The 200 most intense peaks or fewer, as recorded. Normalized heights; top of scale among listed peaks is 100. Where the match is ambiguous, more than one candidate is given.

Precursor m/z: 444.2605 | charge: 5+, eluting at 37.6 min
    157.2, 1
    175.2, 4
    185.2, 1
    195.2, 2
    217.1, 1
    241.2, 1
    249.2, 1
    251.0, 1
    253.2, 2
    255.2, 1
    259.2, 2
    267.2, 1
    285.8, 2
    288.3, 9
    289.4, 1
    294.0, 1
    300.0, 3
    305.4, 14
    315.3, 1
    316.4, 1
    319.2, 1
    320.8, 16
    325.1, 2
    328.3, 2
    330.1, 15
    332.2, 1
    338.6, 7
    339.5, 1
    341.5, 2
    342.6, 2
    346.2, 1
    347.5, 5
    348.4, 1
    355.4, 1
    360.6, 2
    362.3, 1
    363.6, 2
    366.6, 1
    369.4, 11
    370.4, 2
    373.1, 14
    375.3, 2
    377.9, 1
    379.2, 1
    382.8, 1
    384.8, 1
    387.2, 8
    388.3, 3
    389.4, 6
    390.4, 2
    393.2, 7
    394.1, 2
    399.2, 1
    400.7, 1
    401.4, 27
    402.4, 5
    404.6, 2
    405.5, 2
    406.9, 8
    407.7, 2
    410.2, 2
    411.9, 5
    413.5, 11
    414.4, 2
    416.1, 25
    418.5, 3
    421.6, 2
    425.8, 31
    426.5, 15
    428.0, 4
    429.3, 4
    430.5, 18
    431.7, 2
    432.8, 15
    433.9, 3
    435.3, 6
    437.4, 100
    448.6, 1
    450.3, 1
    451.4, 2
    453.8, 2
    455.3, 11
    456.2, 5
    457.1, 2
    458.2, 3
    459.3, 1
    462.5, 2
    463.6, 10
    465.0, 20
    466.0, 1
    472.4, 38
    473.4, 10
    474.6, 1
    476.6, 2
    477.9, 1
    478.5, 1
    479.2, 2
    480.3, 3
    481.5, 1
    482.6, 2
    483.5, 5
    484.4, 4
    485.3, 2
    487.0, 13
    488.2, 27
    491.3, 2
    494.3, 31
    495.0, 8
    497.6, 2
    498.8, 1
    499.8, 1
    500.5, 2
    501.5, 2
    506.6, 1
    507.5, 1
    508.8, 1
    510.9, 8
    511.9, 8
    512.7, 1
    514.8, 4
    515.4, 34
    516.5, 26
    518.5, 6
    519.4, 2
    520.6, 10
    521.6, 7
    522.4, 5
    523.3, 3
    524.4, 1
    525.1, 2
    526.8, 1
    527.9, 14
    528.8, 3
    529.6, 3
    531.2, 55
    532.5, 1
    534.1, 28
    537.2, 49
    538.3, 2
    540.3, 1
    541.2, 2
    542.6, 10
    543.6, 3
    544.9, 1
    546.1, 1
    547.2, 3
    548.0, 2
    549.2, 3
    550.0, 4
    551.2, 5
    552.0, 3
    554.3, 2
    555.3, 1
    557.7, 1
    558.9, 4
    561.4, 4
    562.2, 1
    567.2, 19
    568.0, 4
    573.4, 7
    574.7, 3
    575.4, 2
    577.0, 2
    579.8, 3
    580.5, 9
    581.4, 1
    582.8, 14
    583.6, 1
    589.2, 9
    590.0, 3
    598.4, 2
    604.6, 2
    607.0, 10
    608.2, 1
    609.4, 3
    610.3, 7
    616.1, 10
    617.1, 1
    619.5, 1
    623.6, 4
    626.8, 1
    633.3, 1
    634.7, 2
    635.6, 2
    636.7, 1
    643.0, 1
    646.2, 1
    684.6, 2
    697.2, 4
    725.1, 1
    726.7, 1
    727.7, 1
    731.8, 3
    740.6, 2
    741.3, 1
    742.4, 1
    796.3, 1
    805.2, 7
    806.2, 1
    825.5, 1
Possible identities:
1. (tmtpro)-K(tmtpro)IHEEFSEHALLR (99%)
Modified residues: a TMTpro tag on the N-terminus and a TMTpro tag on K1
Error: +4.4 ppm
Cleavages seen: 9 of 12
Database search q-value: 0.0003
Protein match: Exosome complex exonuclease RRP44 (DIS3, Q9Y2L1)
Position in protein: 677-689
Ion assignments: 537.2 b8+++; 472.4 y4; 425.8 b2++; 401.4 y3; 582.8 b9+++; 305.4 y5++; 487.0 y8++; 413.5 y7++; 455.3 y4-NH3; 616.1 y10++; 473.4 y4 M+1; 288.3 y2; 402.4 y3 M+1; 175.2 y1; 609.4 y5

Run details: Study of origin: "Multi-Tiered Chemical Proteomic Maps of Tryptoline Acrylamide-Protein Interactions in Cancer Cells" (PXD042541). The sample analysed here came from Homo sapiens. Sample details: strain: Ramos; material: cells. Proteins were digested with trypsin. Fragmentation | CID. Fragment masses are of low resolution, good to about 0.5 m/z.